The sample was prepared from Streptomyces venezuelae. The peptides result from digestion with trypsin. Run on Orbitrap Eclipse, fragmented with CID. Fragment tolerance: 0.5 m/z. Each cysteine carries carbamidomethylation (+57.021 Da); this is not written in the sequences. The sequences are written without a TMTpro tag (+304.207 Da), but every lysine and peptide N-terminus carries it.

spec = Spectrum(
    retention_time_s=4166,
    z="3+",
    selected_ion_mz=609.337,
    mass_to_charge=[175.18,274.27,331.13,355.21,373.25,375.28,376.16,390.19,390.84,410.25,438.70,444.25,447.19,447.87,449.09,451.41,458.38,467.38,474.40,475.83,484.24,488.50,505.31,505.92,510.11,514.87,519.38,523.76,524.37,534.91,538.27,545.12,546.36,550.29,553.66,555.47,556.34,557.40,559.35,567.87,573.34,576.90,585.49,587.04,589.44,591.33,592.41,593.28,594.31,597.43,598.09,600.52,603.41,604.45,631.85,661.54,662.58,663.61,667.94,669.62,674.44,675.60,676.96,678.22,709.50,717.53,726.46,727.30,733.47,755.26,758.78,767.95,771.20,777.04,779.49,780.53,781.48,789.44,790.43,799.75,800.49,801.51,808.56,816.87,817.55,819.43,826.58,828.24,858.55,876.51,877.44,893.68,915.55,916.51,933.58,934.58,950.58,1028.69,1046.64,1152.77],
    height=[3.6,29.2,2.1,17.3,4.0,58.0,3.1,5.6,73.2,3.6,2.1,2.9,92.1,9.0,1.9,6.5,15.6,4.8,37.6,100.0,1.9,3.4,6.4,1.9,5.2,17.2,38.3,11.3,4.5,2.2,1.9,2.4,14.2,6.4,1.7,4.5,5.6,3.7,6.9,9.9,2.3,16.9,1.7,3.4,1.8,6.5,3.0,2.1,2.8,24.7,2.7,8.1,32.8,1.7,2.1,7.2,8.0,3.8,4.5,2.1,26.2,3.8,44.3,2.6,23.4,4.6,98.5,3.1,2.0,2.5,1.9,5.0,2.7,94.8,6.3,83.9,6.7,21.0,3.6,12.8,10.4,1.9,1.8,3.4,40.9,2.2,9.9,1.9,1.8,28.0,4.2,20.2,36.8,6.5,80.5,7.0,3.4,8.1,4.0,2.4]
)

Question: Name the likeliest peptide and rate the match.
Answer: VAAYALGSDAEVTVR, confident, 99%

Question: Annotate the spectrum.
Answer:
| m/z | ion |
|---|---|
| 175.18 | y1 |
| 274.27 | y2 |
| 375.28 | y3 |
| 474.40 | y4 |
| 603.41 | y5 |
| 674.44 | y6 |
| 789.44 | y7 |
| 876.51 | y8 |
| 933.58 | y9 |
| 1046.64 | y10 |
| 523.76 | y10 2+ |
| 559.35 | y11 2+ |
| 546.36 | b3 |
| 709.50 | b4 |
| 780.53 | b5 |
| 390.84 | b5 2+ |
| 893.68 | b6 |
| 950.58 | b7 |
| 475.83 | b7 2+ |
| 519.38 | b8 2+ |
| 1152.77 | b9 |
| 576.90 | b9 2+ |
| 726.46 | b12 2+ |
| 777.04 | b13 2+ |
| 826.58 | b14 2+ |
| 514.87 | y10-H2O 2+ |
| 567.87 | b9-H2O 2+ |
| 817.55 | b14-H2O 2+ |
| 458.38 | y9-H2O 2+ or b2-NH3 |
| 376.16 | y3 isotope |
| 604.45 | y5 isotope |
| 675.60 | y6 isotope |
| 781.48 | b5 isotope |
| 790.43 | y7 isotope |
| 877.44 | y8 isotope |
| 934.58 | y9 isotope |

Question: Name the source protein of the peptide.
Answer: Cysteine hydrolase (DEJ46_34495, A0A5P2AZJ7), residues 166 to 180.

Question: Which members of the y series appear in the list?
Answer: y1, y2, y3, y4, y5, y6, y7, y8, y9, y10 and y11.

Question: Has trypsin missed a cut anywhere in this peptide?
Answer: Zero.

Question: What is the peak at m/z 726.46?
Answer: The peak at m/z 726.46 is the ion b12 2+, which here means the first 12 residues (VAAYALGSDAEV), charge 2+.